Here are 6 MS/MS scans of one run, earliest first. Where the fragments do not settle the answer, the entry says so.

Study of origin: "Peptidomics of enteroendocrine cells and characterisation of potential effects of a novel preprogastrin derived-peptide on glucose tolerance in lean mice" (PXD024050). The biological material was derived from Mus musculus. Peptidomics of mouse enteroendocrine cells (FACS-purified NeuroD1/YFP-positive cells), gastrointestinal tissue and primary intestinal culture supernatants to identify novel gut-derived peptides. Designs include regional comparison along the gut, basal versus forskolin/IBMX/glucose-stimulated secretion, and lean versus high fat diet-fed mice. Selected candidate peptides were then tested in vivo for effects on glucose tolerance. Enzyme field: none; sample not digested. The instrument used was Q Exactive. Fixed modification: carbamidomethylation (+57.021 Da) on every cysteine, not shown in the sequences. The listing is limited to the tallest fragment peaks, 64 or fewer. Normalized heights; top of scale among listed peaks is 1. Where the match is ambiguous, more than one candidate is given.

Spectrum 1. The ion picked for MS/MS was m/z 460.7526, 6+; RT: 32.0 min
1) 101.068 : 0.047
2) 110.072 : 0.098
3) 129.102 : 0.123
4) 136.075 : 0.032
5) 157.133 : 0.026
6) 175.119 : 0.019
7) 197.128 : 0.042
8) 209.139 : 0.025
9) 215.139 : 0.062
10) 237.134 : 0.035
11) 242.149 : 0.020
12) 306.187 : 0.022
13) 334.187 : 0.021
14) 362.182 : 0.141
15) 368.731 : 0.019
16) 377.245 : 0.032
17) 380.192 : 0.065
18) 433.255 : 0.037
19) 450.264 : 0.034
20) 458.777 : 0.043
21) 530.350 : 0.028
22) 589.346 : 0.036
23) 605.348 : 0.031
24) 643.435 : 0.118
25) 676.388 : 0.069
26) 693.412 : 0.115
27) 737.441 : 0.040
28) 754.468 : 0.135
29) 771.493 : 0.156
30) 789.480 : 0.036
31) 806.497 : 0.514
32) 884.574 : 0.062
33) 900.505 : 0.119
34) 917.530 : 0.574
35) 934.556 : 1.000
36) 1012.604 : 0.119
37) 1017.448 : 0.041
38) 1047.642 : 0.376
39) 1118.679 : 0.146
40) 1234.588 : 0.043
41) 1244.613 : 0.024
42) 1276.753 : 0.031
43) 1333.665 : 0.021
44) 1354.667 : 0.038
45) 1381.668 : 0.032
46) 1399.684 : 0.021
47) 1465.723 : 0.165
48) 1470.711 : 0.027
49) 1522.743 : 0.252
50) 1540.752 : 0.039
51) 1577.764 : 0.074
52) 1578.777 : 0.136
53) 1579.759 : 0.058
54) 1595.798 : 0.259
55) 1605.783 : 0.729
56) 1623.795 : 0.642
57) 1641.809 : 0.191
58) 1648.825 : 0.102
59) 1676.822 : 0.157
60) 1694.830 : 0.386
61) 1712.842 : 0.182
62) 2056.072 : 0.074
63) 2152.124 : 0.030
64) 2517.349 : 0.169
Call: ELHVKPGGQHREDGTALQLAKRRY (fairly high)
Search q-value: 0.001
Fragment ions: 110.072 -> imm(H), 136.075 -> imm(Y), 209.139 -> internal HV-CO, 215.139 -> a2, 237.134 -> internal HV, 242.149 -> internal LQ, 362.182 -> b3-H2O, 380.192 -> b3, 589.346 -> b5-H2O, 605.348 -> y4-NH3, 676.388 -> y5-NH3, 693.412 -> y5, 806.497 -> y6, 917.530 -> y7-NH3, 934.556 -> y7, 1047.642 -> y8, 1118.679 -> y9, 1276.753 -> y11, 1465.723 -> b13-H2O, 1522.743 -> b14-H2O, 1540.752 -> b14, 1623.795 -> b15-H2O, 1641.809 -> b15, 1694.830 -> b16-H2O, 1712.842 -> b16, 2056.072 -> y18, 2517.349 -> y22

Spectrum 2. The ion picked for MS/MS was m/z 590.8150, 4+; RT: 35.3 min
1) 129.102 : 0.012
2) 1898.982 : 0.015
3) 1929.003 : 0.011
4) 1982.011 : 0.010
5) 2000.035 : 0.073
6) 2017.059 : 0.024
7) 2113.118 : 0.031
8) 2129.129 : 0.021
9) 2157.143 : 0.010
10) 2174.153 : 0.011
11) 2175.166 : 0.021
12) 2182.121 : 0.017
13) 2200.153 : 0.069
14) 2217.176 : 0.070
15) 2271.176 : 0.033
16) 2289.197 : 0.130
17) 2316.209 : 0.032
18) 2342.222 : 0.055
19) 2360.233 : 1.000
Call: [Acetyl]-TSLTQRSSGLVQRRTEASRNA (low)
Fragment ions: 1898.982 -> y17-NH3, 2000.035 -> y18-NH3, 2017.059 -> y18, 2113.118 -> y19-NH3, 2157.143 -> b19, 2200.153 -> y20-NH3, 2217.176 -> y20, 2271.176 -> b20, 2360.233 -> precursor

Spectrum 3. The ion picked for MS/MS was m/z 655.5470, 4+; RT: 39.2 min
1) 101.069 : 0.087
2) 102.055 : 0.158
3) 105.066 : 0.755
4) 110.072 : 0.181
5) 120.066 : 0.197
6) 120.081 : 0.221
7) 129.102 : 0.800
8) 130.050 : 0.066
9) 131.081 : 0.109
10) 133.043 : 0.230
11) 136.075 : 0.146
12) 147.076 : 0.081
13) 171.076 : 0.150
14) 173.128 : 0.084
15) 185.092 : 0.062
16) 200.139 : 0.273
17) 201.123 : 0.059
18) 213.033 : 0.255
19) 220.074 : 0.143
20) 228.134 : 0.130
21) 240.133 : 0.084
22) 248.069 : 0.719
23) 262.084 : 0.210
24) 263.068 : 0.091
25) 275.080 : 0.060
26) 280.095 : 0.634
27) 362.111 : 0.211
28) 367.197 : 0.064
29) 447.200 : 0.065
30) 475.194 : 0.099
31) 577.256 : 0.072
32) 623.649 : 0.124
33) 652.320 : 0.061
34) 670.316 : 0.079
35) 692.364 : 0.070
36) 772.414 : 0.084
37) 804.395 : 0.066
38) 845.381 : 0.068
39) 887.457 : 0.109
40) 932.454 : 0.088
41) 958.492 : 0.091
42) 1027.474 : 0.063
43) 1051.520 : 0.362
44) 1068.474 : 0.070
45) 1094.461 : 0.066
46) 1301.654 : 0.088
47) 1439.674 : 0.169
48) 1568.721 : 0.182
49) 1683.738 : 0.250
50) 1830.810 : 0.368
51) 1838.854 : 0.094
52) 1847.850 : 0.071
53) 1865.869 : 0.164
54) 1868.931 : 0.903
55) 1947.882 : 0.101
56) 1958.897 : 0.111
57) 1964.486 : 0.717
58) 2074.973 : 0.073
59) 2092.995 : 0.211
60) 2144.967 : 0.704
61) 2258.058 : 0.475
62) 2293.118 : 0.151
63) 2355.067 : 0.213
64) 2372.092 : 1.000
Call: SCNLGEKFDETTADGRKTETVCT (high)
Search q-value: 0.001
Fragment ions: 102.055 -> y1-H2O, 120.066 -> y1, 120.081 -> imm(F), 133.043 -> imm(C(cam)), 173.128 -> internal TV-CO, 200.139 -> internal NL-CO, 201.123 -> internal TV, 220.074 -> a2, 228.134 -> internal NL, 248.069 -> b2, 262.084 -> y2-H2O, 275.080 -> internal CN, 280.095 -> y2, 362.111 -> b3, 447.200 -> a4, 475.194 -> b4, 1051.520 -> y9, 1439.674 -> y13, 1568.721 -> y14, 1683.738 -> y15, 1830.810 -> y16, 1958.897 -> y17, 2144.967 -> y19, 2258.058 -> y20, 2355.067 -> y21-NH3, 2372.092 -> y21

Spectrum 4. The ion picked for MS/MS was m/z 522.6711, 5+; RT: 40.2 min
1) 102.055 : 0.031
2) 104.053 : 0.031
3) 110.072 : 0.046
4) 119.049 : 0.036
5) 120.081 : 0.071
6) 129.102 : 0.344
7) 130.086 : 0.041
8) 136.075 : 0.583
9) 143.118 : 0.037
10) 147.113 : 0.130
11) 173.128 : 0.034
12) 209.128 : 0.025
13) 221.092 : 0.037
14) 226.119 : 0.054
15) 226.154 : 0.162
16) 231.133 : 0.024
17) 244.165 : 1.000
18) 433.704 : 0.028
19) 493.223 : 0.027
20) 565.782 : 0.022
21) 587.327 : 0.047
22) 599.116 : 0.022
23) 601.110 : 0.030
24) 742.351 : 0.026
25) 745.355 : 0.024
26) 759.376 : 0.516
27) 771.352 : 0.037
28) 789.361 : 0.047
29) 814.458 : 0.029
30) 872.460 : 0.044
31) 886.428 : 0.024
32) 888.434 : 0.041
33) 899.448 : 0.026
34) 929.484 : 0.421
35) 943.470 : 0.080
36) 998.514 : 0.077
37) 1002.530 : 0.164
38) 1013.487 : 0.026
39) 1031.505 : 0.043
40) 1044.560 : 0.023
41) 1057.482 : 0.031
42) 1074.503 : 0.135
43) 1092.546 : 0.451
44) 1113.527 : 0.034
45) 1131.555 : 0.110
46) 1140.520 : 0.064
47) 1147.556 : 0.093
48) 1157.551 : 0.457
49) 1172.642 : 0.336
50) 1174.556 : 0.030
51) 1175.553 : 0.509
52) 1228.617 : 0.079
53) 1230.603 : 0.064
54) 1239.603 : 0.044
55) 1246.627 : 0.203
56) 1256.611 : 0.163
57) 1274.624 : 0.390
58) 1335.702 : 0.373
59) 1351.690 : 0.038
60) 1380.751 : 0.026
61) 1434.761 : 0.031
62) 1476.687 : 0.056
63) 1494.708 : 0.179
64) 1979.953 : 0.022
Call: GSNKGASQRGMTVYGLPRQVYDPK (fairly high)
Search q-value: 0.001
Fragment ions: 104.053 -> imm(M), 129.102 -> y1-H2O, 130.086 -> y1-NH3, 136.075 -> imm(Y), 147.113 -> y1, 221.092 -> internal YG, 226.154 -> y2-H2O, 244.165 -> y2, 759.376 -> internal PRQVYD, 943.470 -> b10, 1002.530 -> y8, 1057.482 -> b11-NH3, 1074.503 -> b11, 1147.556 -> a12, 1157.551 -> b12-H2O, 1172.642 -> y10, 1175.553 -> b12, 1246.627 -> a13, 1256.611 -> b13-H2O, 1274.624 -> b13, 1335.702 -> y11, 1434.761 -> y12, 1476.687 -> b15-H2O, 1494.708 -> b15

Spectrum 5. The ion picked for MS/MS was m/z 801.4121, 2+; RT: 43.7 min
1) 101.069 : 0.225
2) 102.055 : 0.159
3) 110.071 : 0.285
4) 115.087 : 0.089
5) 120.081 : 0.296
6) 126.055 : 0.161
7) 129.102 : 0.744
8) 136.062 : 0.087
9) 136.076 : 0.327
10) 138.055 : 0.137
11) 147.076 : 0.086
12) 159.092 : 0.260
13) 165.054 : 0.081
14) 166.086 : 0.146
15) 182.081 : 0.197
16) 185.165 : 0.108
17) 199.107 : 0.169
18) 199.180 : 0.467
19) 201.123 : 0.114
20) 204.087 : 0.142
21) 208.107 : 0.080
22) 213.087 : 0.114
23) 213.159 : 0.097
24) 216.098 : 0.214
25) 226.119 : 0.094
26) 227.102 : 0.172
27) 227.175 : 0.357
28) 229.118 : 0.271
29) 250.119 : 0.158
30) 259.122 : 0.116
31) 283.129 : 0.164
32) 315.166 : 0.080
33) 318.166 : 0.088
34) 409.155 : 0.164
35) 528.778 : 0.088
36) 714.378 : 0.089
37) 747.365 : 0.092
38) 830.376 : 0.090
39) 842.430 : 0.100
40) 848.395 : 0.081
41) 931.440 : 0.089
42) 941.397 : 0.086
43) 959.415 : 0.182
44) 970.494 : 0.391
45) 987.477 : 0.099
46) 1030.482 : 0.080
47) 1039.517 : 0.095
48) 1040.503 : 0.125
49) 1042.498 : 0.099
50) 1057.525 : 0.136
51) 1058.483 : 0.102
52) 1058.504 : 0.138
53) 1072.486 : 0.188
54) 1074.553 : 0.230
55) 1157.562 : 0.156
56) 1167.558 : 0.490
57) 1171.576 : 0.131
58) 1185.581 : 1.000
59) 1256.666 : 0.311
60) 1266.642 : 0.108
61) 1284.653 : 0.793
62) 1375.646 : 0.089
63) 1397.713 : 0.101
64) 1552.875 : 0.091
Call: LLESDRQQSQVLDA (high)
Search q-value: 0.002
Fragment ions: 102.055 -> imm(E), 199.180 -> a2, 227.175 -> b2, 315.166 -> internal SQV, 318.166 -> y3, 714.378 -> b6, 842.430 -> b7, 970.494 -> b8, 1039.517 -> b9-H2O, 1040.503 -> b9-NH3, 1057.525 -> b9, 1185.581 -> b10, 1256.666 -> a11, 1266.642 -> b11-H2O, 1284.653 -> b11, 1375.646 -> y12

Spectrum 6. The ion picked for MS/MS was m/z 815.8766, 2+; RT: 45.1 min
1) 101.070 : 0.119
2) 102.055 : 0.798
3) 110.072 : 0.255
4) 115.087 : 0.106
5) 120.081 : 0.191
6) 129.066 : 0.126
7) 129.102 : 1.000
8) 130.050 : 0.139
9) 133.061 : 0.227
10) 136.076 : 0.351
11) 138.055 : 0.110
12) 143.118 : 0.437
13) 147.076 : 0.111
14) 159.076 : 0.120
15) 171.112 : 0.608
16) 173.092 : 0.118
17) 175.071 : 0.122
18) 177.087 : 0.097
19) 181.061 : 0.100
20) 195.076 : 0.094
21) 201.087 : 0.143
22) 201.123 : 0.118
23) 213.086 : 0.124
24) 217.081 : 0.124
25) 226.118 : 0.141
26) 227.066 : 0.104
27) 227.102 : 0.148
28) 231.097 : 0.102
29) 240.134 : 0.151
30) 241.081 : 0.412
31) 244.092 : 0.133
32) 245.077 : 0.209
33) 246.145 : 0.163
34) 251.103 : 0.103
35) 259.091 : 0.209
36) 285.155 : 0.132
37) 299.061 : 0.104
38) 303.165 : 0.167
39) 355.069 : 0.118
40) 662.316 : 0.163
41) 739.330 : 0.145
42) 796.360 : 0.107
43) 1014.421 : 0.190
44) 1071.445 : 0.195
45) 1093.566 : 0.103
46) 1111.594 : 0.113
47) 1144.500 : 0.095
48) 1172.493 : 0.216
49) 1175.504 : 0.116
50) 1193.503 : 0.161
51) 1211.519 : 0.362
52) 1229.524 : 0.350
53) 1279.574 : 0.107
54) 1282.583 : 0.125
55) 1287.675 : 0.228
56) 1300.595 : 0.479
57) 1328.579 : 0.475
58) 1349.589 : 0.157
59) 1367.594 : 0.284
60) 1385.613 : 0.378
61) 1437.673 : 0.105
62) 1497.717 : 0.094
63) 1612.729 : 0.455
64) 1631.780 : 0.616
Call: SSSSSFRGSMGTGVGLGG (high)
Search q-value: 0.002
Fragment ions: 120.081 -> imm(F), 133.061 -> y2, 147.076 -> a2, 175.071 -> b2, 244.092 -> b3-H2O, 246.145 -> y3, 285.155 -> y4-H2O, 303.165 -> y4, 739.330 -> b7, 796.360 -> b8, 1014.421 -> b10, 1071.445 -> b11, 1144.500 -> a12, 1172.493 -> b12, 1211.519 -> b13-H2O, 1229.524 -> b13, 1300.595 -> a14, 1328.579 -> b14, 1367.594 -> b15-H2O, 1385.613 -> b15